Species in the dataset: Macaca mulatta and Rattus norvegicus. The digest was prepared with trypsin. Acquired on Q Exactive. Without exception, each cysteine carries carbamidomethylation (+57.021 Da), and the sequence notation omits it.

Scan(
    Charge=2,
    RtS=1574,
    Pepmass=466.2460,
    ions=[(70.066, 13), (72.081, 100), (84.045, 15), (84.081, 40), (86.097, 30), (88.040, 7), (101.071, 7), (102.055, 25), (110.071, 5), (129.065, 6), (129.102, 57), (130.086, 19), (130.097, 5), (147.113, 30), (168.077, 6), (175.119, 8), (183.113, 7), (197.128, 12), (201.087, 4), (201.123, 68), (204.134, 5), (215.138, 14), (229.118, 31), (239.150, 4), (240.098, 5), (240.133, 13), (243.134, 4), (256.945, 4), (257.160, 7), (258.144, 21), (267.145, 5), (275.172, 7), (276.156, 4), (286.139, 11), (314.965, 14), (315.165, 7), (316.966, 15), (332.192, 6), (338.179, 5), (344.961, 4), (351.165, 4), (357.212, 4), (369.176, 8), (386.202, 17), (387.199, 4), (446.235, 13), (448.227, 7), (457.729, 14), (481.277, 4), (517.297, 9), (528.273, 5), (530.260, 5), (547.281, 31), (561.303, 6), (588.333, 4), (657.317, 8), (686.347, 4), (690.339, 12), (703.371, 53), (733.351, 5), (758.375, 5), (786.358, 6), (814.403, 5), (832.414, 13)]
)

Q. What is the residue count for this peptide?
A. Length: 9 residues.

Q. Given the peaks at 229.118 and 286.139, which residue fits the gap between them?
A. The residue matching the gap of 57.021 is glycine (G), residue mass 57.021.

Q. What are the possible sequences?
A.
1. VEGVTNQGK (very high)

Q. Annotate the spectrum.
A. 147.113: y1 +K; 204.134: y2 +G; 332.192: y3 +Q; 446.235: y4 +N; 547.281: y5 +T; 703.371: y7 +GV; 832.414: y8 +E; 229.118: b2 +VE; 286.139: b3 +G; 129.102: y1-H2O; 130.086: y1-NH3; 315.165: y3-NH3; 530.260: y5-NH3; 686.347: y7-NH3; 814.403: y8-H2O; 201.123: a2; 258.144: a3; 457.729: prec-NH3^2+; 72.081: Imm-V; 84.045: Imm-E-H2O; 84.081: Imm-K-NH3; 101.071: Imm-Q; 102.055: Imm-E